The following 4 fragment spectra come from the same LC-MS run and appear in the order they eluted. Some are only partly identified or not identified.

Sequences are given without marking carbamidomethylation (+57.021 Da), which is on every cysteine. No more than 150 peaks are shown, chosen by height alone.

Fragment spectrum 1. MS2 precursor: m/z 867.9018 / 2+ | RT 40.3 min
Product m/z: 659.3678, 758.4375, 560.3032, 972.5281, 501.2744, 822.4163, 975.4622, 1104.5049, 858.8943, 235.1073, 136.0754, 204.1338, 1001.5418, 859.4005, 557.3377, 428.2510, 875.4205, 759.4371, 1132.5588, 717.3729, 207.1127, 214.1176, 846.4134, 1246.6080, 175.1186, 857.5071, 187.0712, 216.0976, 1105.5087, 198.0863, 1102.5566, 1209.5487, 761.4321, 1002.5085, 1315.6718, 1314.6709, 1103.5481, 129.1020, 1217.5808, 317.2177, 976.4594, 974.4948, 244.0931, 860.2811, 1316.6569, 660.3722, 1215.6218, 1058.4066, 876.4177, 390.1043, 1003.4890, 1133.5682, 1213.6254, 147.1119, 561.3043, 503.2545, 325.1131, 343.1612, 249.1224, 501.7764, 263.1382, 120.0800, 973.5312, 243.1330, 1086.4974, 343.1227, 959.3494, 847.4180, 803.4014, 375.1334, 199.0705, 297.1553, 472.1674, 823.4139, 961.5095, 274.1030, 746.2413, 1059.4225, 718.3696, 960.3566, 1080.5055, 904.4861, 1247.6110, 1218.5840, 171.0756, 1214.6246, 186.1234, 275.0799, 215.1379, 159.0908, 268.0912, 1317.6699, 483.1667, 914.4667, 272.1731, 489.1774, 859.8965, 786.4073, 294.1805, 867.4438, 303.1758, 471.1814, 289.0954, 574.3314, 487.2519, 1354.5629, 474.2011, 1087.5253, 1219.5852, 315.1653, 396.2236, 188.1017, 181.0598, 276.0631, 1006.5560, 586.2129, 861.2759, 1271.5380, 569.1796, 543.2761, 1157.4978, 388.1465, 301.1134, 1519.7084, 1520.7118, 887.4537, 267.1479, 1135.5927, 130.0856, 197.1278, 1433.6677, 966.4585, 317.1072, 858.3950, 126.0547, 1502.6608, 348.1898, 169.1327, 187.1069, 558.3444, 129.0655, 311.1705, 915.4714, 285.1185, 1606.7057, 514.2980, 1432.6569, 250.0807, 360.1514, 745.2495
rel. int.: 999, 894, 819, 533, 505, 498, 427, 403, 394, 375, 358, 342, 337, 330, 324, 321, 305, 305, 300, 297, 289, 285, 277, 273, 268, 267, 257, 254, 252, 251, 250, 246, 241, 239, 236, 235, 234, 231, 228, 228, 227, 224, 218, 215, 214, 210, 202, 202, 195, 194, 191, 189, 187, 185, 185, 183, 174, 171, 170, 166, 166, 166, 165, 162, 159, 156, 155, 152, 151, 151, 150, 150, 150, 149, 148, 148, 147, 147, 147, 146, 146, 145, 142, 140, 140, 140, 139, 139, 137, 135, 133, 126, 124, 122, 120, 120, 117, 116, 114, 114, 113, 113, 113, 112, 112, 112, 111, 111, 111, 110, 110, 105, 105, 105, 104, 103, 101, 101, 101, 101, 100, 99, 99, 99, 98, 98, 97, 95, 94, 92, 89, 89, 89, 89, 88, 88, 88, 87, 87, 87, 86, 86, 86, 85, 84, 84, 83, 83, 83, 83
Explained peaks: 147.1119 [y1 +K], 204.1338 [y2 +G], 317.2177 [y3 +L], 560.3032 [y5 +NT(+27.99)], 659.3678 [y6 +V], 758.4375 [y7 +V], 857.5071 [y8 +V], 972.5281 [y9 +D], 1132.5588 [y10 +C], 1246.6080 [y11 +N], 1432.6569 [y13 +GE], 1519.7084 [y14 +S], 216.0976 [b2 +QS], 360.1514 [b4 +SG], 129.1020 [y1-H2O], 130.0856 [y1-NH3], 186.1234 [y2-H2O], 187.1069 [y2-NH3], 428.2510 [y4-H2O], 543.2761 [y5-NH3], 1502.6608 [y14-NH3], 198.0863 [b2-H2O], 199.0705 [b2-NH3], 285.1185 [b3-H2O], 343.1227 [b4-NH3], 471.1814 [b5-H2O], 472.1674 [b5-NH3], 586.2129 [b6-NH3], 745.2495 [b7-H2O], 746.2413 [b7-NH3], 860.2811 [b8-H2O], 959.3494 [b9-H2O], 1157.4978 [b11-H2O], 1271.5380 [b12-H2O], 188.1017 [a2], 858.8943 [p-H2O 2+], 274.1030 [internal SGE], 301.1134 [internal GEN], 343.1612 [internal VNT(+27.99)], 375.1334 [internal CDV], 388.1465 [internal SGEN], 390.1043 [internal NCD], 474.2011 [internal CDVV], 489.1774 [internal NCDV], 561.3043 [y5 isotope], 660.3722 [y6 isotope], 759.4371 [y7 isotope], 859.4005 [p-H2O 2+ isotope], 859.8965 [p-H2O 2+ 2nd isotope], 960.3566 [b9-H2O isotope], 973.5312 [y9 isotope], 1133.5682 [y10 isotope], 1247.6110 [y11 isotope], 1433.6677 [y13 isotope], 1520.7118 [y14 isotope]
Suggested sequence: QSSGENCDVVVNT(+27.99)LGK 90%
Mass error: +0.0 ppm; Matched intensity: 41%

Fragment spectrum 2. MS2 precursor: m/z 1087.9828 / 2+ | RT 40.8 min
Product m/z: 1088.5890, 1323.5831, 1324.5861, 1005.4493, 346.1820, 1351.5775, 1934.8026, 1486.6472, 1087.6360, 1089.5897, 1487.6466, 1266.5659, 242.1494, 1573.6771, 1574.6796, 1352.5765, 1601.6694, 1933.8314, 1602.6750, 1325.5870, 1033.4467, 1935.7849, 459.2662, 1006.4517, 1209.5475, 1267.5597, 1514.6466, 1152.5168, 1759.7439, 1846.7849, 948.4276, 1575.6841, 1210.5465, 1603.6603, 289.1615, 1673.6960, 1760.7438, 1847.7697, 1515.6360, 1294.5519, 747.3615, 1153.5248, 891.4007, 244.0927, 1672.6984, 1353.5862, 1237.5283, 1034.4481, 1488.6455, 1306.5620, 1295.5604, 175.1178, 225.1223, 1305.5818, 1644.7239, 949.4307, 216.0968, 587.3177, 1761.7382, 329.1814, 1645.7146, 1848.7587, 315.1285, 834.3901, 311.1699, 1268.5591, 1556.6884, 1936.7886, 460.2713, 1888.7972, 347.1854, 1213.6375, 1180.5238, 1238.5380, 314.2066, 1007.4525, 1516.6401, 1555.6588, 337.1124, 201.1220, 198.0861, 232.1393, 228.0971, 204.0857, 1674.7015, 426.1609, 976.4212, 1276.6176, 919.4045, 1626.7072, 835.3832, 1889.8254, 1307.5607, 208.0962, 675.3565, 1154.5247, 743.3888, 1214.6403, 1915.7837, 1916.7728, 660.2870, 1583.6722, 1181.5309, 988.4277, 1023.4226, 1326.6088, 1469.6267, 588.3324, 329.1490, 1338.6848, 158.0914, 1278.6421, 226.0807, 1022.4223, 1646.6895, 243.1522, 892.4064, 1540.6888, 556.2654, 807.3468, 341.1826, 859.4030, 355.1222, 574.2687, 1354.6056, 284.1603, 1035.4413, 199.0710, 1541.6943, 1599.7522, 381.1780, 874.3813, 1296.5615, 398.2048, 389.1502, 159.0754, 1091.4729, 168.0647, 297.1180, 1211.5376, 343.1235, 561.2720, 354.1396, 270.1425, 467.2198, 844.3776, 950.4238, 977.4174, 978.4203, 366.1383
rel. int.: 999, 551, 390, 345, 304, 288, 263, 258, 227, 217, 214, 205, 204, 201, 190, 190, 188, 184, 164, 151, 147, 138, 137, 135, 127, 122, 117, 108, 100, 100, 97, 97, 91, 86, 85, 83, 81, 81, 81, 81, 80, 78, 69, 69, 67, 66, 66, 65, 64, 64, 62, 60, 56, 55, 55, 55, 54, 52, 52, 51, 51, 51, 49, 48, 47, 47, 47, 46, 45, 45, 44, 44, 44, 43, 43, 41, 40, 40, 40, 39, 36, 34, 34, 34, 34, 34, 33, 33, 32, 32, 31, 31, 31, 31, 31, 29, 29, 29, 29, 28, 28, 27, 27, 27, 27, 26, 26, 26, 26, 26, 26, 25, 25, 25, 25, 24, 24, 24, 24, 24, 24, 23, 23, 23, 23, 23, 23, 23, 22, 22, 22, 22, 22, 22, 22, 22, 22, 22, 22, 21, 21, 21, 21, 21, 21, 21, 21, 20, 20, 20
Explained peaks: 175.1178 [y1 +R], 232.1393 [y2 +G], 289.1615 [y3 +G], 346.1820 [y4 +G], 459.2662 [y5 +L], 587.3177 [y6 +Q], 747.3615 [y7 +C], 834.3901 [y8 +S], 891.4007 [y9 +G], 948.4276 [y10 +G], 1005.4493 [y11 +G], 1152.5168 [y12 +F], 1209.5475 [y13 +G], 1266.5659 [y14 +G], 1323.5831 [y15 +G], 1486.6472 [y16 +Y], 1601.6694 [y17 +S(+27.99)], 1672.6984 [y18 +A], 1759.7439 [y19 +S], 1846.7849 [y20 +S], 242.1494 [b2 +LQ], 329.1814 [b3 +S], 1023.4226 [b11], 158.0914 [y1-NH3], 874.3813 [y9-NH3], 988.4277 [y11-NH3], 1305.5818 [y15-H2O], 1306.5620 [y15-NH3], 1469.6267 [y16-NH3], 1583.6722 [y17-H2O], 1915.7837 [y21-H2O], 1022.4223 [y22-H2O 2+], 225.1223 [b2-NH3], 311.1699 [b3-H2O], 398.2048 [b4-H2O], 556.2654 [b6-H2O], 159.0754 [internal SA], 198.0861 [internal QS-H2O], 216.0968 [internal QS], 243.1522 [b2 isotope], 347.1854 [y4 isotope], 460.2713 [y5 isotope], 892.4064 [y9 isotope], 949.4307 [y10 isotope], 1006.4517 [y11 isotope], 1007.4525 [y11 2nd isotope], 1153.5248 [y12 isotope], 1154.5247 [y12 2nd isotope], 1210.5465 [y13 isotope], 1267.5597 [y14 isotope], 1268.5591 [y14 2nd isotope], 1307.5607 [y15-NH3 isotope], 1324.5861 [y15 isotope], 1325.5870 [y15 2nd isotope], 1487.6466 [y16 isotope], 1488.6455 [y16 2nd isotope], 1602.6750 [y17 isotope], 1673.6960 [y18 isotope], 1674.7015 [y18 2nd isotope], 1760.7438 [y19 isotope], 1761.7382 [y19 2nd isotope], 1916.7728 [y21-H2O isotope]
Suggested sequence: LQSSSAS(+27.99)YGGGFGGGSCQLGGGR 70%; LQSSS(+27.99)ASYGGGFGGGSCQLGGGR 20%

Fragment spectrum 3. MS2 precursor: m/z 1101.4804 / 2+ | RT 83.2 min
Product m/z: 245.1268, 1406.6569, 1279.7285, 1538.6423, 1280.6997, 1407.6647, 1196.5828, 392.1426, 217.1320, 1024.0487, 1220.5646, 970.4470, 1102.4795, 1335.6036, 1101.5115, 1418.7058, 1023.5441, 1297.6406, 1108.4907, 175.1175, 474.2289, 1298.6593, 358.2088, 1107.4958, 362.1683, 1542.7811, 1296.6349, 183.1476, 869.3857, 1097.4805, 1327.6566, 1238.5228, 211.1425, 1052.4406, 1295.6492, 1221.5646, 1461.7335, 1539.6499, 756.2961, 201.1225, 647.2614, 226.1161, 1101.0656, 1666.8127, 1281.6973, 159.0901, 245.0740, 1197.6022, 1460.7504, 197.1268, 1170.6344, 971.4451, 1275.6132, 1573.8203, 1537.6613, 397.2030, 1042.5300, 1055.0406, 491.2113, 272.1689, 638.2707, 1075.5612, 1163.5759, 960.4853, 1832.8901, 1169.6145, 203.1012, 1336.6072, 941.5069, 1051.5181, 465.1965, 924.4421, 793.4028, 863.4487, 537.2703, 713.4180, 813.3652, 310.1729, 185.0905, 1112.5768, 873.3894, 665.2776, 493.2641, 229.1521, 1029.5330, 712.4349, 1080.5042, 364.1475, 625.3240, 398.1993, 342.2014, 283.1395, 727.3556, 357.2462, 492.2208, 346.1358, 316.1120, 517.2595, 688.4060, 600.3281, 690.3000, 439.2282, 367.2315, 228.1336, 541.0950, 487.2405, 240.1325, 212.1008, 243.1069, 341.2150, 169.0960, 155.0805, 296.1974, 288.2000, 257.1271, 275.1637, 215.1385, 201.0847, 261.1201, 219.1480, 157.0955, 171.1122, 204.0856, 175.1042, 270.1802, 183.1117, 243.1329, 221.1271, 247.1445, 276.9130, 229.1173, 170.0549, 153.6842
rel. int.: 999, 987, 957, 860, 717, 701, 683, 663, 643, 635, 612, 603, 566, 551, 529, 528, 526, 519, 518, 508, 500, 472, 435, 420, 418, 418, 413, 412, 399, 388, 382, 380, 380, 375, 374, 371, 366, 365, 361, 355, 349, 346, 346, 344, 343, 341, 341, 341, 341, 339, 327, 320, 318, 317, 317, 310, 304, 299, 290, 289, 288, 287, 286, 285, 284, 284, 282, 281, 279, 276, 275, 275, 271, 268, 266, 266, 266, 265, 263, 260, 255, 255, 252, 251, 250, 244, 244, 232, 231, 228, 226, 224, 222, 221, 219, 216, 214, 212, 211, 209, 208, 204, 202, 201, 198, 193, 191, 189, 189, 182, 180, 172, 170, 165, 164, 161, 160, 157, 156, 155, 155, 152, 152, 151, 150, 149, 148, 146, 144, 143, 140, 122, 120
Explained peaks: 310.1729 [y2 +YK], 397.2030 [y3 +S], 756.2961 [y6 +S(+27.99)ED], 869.3857 [y7 +L], 970.4470 [y8 +T], 1107.4958 [y9 +H], 1220.5646 [y10 +L], 1335.6036 [y11 +D], 1406.6569 [y12 +A], 1537.6613 [y13 +M], 203.1012 [b2 +TT], 465.1965 [b4 +FD], 665.2776 [b6 +EA], 185.0905 [b2-H2O], 647.2614 [b6-H2O], 175.1042 [a2], 971.4451 [y8 isotope], 1108.4907 [y9 isotope], 1221.5646 [y10 isotope], 1336.6072 [y11 isotope], 1407.6647 [y12 isotope]
Suggested sequence: TTFDEAMADLHTLS(+27.99)EDSYK 80%

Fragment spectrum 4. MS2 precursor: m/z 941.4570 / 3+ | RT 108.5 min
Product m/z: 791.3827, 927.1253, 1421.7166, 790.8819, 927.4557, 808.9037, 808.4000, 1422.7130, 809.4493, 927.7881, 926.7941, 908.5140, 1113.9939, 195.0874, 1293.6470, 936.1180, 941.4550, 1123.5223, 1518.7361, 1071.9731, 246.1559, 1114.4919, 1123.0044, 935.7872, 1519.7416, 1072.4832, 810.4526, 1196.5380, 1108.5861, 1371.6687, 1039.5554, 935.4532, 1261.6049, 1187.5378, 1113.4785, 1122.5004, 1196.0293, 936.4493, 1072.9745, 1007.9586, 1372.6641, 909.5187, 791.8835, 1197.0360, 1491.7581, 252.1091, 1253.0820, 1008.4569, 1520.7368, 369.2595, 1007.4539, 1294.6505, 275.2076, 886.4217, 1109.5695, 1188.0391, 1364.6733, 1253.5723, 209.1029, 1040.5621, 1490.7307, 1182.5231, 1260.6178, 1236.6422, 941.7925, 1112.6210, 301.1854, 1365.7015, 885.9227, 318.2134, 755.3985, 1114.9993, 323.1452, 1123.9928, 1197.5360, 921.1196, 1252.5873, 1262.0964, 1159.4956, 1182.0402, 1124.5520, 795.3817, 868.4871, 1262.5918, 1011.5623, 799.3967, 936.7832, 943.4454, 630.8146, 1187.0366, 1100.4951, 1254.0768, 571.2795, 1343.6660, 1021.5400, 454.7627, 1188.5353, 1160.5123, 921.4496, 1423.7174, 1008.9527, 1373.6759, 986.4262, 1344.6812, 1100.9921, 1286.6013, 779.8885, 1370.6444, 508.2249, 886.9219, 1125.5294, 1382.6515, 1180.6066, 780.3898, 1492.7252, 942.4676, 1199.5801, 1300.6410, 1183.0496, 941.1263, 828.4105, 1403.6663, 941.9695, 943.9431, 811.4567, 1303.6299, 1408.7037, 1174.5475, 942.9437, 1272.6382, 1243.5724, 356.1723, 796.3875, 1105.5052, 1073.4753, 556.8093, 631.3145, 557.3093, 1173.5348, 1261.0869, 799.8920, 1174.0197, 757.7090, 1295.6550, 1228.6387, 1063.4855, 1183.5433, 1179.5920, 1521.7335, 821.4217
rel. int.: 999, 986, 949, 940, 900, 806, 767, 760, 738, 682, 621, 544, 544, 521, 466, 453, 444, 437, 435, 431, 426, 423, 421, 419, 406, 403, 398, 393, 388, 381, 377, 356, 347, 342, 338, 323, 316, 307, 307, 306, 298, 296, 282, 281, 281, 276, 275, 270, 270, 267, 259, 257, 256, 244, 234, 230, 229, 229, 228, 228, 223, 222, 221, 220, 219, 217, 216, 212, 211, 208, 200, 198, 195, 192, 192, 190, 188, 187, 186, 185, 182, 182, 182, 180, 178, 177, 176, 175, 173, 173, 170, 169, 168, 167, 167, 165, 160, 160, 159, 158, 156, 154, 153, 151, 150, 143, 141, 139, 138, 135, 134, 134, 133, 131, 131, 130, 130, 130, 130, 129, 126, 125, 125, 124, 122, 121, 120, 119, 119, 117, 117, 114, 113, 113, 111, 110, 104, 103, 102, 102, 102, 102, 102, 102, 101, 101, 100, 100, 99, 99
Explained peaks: 275.2076 [y2 +KK], 1260.6178 [y10], 630.8146 [y10 2+], 1007.4539 [y16 2+], 369.2595 [b3 +LVR], 809.4493 [b7], 908.5140 [b8 +V], 454.7627 [b8 2+], 795.3817 [y13-H2O 2+], 1105.5052 [y18-H2O 2+], 935.4532 [p-H2O 3+], 941.4550 [p 3+], 631.3145 [y10 2+ isotope], 810.4526 [b7 isotope], 811.4567 [b7 2nd isotope], 909.5187 [b8 isotope], 935.7872 [p-H2O 3+ isotope], 936.1180 [p-H2O 3+ 2nd isotope], 936.4493 [p-H2O 3+ 3rd isotope], 941.7925 [p 3+ isotope], 1007.9586 [y16 2+ isotope], 1008.4569 [y16 2+ 2nd isotope], 1008.9527 [y16 2+ 3rd isotope]
Suggested sequence: LVRPEVDVM(+15.99)CT(+27.99)AFHDNEETFLKK 40%

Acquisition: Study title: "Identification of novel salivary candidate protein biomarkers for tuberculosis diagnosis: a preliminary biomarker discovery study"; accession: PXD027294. Sample origin: Homo sapiens. Conditions of this sample: material: saliva. Proteins were proteolysed with trypsin. Mass spectrometer: Q Exactive. Fragmentation method: HCD.